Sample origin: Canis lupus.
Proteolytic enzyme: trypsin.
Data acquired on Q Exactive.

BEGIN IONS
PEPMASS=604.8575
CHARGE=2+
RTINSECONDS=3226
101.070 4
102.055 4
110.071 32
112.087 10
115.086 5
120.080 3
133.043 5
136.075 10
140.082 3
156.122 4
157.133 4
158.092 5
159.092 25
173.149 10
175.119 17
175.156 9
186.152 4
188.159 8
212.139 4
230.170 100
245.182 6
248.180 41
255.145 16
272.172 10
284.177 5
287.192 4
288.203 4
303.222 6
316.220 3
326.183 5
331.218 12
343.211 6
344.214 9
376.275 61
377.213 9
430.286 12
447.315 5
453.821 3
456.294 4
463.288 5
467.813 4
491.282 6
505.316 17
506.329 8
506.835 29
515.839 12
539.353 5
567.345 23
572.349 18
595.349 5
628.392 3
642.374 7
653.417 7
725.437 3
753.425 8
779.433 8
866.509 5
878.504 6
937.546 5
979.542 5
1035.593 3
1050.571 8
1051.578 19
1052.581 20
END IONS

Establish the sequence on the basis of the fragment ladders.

The precursor ion (m/z 604.8575, charge 2+) has a neutral mass of 1207.700 Da.

y fragments, read from the C-terminus, starting with one water and one proton (19.018):
y1 175.119: +156.101 = R
y2 272.172: +97.053 = P
y3 343.211: +71.039 = A
y4 456.294: +113.083 = L/I
y5 642.374: +186.080 = W
y6 779.433: +137.059 = H
y7 878.504: +99.071 = V
The whole peptide (MH+) lies 330.20 above the last y ion, matching T with the terminal +229.16

Stepping through the b ions from the N-terminus, beginning from a proton (1.007):
b1 331.218: +330.211 = T with the terminal +229.16
b2 430.286: +99.068 = V
b3 567.345: +137.059 = H
b4 753.425: +186.080 = W
b5 866.509: +113.084 = L/I
b6 937.546: +71.037 = A
From the final b ion to the full peptide (MH+, water subtracted): 253.15 = perhaps P + R (order unknown)

The spectrum is assigned to (tmt)-TVHWIAPR, calculated mass 1207.703 Da. The steps do not tell L from I, so the letters chosen there are not shown by the ladders.

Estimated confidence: secure
Peak assignments:
imm. H 110.071
imm. R-NH3 112.087
y1-NH3 158.092
imm. W 159.092
y1 175.119
cleaved tag 230.170
y2-NH3 255.145
y2 272.172
a1 303.222
y3-NH3 326.183
b1 331.218
y3 343.211
b4 2+ 377.213
b2 430.286
y4 456.294
a3 539.353
b3 567.345
y5 642.374
b4 753.425
y6 779.433
b5 866.509
y7 878.504
b6 937.546